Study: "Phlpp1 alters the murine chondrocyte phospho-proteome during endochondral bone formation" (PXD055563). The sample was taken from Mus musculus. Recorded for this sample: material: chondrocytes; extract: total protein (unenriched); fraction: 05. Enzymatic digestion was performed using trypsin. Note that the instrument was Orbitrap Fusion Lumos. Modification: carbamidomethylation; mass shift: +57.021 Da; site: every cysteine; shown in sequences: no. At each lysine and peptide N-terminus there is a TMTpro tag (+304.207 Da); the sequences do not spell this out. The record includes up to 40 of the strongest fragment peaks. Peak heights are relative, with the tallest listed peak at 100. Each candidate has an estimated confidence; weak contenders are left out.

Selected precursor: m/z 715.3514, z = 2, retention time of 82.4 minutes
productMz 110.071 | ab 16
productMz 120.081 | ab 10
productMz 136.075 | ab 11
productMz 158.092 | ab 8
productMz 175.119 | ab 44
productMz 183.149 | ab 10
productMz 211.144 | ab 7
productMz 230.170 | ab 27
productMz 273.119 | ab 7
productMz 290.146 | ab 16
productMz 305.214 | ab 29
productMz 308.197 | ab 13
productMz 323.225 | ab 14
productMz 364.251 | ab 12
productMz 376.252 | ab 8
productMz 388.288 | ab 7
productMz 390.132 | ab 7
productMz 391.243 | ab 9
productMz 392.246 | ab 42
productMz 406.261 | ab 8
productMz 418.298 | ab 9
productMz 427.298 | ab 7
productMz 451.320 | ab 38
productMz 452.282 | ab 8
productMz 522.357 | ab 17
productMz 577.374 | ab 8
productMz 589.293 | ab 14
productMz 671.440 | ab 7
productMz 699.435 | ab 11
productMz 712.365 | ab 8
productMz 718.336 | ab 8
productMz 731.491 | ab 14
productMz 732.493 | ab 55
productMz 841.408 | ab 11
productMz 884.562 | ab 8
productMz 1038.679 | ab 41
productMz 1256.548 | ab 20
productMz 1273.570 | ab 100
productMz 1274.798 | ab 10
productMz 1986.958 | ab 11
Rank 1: FMEELGEDR
Probability correct: 99%
Modified residues: only the fixed ones
Calculated monoisotopic mass: 1428.6880 Da
Precursor error: +0.2 ppm
Backbone bonds with an ion: 5 of 8
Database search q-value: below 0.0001
Species: Mus musculus
Identified fragments:
120.081 → Imm-F
158.092 → y1-NH3
175.119 → y1
273.119 → y2-NH3
290.146 → y2
305.214 → cleaved tag
452.282 → b1
589.293 → y5
712.365 → b3
718.336 → y6
841.408 → b4